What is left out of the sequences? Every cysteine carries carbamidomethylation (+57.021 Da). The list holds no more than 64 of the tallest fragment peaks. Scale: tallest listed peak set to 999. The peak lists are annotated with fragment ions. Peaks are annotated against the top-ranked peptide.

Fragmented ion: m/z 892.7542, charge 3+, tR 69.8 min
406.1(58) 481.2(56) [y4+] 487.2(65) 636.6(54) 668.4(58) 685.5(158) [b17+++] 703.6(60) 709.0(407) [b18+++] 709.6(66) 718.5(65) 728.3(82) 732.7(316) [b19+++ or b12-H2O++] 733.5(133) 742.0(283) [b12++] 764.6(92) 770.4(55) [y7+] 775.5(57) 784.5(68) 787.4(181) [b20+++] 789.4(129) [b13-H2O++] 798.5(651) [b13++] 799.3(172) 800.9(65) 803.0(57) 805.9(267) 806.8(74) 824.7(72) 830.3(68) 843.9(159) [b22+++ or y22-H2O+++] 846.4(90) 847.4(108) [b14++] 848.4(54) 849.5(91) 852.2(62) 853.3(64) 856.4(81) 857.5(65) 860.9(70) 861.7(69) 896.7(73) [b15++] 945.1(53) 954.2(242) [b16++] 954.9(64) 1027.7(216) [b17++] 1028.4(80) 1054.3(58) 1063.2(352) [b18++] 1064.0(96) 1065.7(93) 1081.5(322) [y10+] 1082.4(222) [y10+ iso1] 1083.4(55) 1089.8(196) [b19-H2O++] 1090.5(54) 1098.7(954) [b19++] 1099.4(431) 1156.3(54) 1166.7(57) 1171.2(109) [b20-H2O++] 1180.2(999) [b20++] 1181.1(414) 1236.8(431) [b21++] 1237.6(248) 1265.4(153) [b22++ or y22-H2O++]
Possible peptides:
- EIESHYHTQIDELPVDFAAYLGE	very high
Monoisotopic mass: 2675.2391 Da | Precursor mass error: +0.6 ppm | Intensity explained: 63% | Cleavages seen: 10 of 22 | Stretches of unproven order: E1-E12, G22-E23

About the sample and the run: Biological source: Trypanosoma cruzi Dm28c. Conditions of this sample: strain: Dm28c; treatment: pull-down bait TcSub2. The digesting enzyme was trypsin. The measurements were made on LTQ Orbitrap XL ETD. MS2 resolution: low (0.5 m/z tolerance).